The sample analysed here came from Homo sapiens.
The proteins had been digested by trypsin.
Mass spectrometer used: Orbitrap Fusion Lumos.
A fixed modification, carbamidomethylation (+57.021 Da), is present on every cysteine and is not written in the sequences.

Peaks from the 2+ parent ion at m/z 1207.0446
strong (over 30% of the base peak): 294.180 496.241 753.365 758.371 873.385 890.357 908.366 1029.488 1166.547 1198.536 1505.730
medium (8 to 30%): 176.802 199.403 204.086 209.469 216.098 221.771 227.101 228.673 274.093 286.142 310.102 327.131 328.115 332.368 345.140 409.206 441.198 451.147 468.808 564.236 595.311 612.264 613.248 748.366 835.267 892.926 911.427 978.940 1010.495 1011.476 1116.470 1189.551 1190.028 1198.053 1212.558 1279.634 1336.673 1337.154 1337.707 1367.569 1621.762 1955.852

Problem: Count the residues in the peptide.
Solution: It has 21 residues.

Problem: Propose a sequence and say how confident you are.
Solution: QSELGDYDPELHGVDYVSDFK
Conf.: secure
Other candidates: none

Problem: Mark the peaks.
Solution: 1505.730 = y13 | 1029.488 = y9 | 1198.536 = prec-NH3²⁺ | 294.180 = y2 | 1166.547 = y10 | 496.241 = y4 | 753.365 = y13²⁺ | 758.371 = y6 | 890.357 = b8-H2O | 908.366 = b8 | 873.385 = y7 | 612.264 = b6-H2O | 345.140 = b3 | 613.248 = b6-NH3 | 1279.634 = y11 | 441.198 = b4-NH3 | 227.101 = int. PE | 327.131 = b3-H2O | 1198.053 = prec-H2O²⁺ | 216.098 = b2 | 595.311 = y5 | 1367.569 = b12-NH3 | 409.206 = y3 | 1011.476 = y9-H2O | 451.147 = int. GDYD | 1955.852 = y17 | 328.115 = b3-NH3 | 286.142 = int. LGD